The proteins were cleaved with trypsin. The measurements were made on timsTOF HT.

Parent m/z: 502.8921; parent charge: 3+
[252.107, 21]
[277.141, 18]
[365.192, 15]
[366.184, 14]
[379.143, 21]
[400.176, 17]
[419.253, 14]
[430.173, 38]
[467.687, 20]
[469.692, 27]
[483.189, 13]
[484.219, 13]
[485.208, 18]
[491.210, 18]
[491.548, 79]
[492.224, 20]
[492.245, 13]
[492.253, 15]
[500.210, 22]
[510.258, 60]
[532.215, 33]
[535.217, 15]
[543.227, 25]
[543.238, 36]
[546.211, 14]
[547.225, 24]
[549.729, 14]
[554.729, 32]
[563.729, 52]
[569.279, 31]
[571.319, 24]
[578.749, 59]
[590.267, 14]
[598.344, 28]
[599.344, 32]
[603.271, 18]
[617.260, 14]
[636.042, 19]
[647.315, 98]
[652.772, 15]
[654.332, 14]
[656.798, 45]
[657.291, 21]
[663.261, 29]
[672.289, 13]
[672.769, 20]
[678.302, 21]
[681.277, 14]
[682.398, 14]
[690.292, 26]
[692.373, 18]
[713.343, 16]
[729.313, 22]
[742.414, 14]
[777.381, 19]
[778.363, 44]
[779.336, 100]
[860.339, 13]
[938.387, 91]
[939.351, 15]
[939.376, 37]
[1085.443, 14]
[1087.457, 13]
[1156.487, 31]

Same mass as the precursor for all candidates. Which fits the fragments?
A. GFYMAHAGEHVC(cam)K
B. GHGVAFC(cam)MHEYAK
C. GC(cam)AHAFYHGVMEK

B, peptide GHGVAFC(cam)MHEYAK.

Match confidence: 99%
Identified fragments:
- b3, 252.107
- int HGVA, 365.192
- int AFC(cam), 379.143
- int HEY, 430.173
- y7^2+, 469.692
- y4-18, 492.245
- y4, 510.258
- y8^2+, 543.227
- b10-18^2+, 554.729
- b10^2+, 563.729
- b6, 569.279
- y9^2+, 578.749
- y5, 647.315
- y11^2+, 656.798
- b7, 729.313
- y6, 778.363
- b8, 860.339
- y7, 938.387
- y8, 1085.443
- y9, 1156.487